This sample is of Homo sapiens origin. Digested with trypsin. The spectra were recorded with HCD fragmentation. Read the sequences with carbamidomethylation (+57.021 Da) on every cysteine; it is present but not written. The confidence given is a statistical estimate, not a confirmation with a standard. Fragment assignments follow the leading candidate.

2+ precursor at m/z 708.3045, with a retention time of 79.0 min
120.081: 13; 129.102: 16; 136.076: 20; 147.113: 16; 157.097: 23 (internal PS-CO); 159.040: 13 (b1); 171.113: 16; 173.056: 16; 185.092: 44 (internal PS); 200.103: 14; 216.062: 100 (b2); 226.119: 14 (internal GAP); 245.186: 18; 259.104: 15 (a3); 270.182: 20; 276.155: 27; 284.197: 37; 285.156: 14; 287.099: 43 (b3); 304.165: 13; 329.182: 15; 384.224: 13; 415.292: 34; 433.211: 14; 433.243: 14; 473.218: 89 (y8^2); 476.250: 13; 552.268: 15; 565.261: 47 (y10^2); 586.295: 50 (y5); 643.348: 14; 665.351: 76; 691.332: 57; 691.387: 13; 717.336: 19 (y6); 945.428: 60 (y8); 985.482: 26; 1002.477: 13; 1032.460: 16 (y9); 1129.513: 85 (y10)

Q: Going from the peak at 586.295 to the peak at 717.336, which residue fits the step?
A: The gap is 131.041, which matches methionine (M), residue mass 131.040.

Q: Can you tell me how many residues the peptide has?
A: Its length is 13 residues.

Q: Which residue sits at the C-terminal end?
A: R = arginine.

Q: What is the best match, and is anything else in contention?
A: (carb)-DGAPSPMMPNEAR, confident, 99%

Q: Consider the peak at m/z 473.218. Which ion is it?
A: The identity of the m/z 473.218 peak is y8^2: the last 8 residues (PMMPNEAR), charge 2+.